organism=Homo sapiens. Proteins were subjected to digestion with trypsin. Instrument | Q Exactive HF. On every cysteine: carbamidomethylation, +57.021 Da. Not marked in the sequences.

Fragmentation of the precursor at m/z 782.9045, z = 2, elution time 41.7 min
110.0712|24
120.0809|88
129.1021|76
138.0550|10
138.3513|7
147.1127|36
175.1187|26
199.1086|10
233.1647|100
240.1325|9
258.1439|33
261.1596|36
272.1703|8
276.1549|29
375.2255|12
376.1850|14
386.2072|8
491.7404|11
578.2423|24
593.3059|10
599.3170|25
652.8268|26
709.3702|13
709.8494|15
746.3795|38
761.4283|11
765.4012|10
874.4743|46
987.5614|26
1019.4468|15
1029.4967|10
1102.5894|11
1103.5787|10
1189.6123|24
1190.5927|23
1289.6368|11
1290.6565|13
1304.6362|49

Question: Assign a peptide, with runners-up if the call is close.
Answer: FLDSN[Deamidated]IKFSHVEK 99%

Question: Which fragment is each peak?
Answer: 110.0712 imm H; 120.0809 imm F; 129.1021 y1-H2O; 147.1127 y1; 233.1647 a2; 258.1439 y2-H2O; 261.1596 b2; 276.1549 y2; 375.2255 y3; 376.1850 b3; 578.2423 b5; 599.3170 y5; 652.8268 y11(2+); 709.3702 y12(2+); 709.8494 b12(2+); 746.3795 y6; 874.4743 y7; 987.5614 y8; 1102.5894 y9; 1189.6123 y10; 1190.5927 b10; 1289.6368 b11; 1304.6362 y11